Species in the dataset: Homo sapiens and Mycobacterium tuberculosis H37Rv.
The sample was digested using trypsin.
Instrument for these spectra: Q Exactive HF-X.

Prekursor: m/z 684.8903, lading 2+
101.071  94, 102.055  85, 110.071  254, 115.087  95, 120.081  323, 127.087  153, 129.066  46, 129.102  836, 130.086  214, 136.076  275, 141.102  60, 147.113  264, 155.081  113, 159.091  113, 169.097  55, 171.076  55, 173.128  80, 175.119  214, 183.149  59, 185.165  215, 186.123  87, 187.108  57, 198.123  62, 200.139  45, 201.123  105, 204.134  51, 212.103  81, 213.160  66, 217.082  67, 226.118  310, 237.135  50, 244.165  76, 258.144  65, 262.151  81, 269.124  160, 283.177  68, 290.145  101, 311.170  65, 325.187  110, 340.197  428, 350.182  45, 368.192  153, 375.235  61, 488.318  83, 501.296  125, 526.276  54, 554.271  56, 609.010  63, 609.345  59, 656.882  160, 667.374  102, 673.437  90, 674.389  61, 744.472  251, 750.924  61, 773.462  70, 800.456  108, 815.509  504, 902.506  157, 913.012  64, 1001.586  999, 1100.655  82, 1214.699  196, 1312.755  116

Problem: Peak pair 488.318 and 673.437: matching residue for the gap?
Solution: Gap 185.119: lysine (K) with carbamidomethylation, residue mass 185.116.

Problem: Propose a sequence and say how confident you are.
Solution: GPGGVWAAK[Carbamidomethyl]LISR
Match probability: 0.90

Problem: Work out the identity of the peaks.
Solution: 175.119 y1 | 262.151 y2 | 375.235 y3 | 488.318 y4 | 673.437 y5 | 744.472 y6 | 815.509 y7 | 1001.586 y8 | 501.296 y8^2+ | 1100.655 y9 | 1214.699 y11 | 155.081 b2 | 212.103 b3 | 269.124 b4 | 368.192 b5 | 554.271 b6 | 350.182 b5-18 | 127.087 a2 | 340.197 a5 | 526.276 a6 | 311.170 internal-PGGV | 159.091 imm(W)

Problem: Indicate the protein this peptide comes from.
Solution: Serum amyloid A-4 protein (SAA4, P35542, Homo sapiens), residues 66 to 78.

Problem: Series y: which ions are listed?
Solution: y1, y2, y3, y4, y5, y6, y7, y8, y9 and y11.

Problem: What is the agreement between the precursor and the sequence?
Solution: Calc. m/z 684.8910, error -1.0 ppm.

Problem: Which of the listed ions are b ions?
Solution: b2, b3, b4, b5 and b6.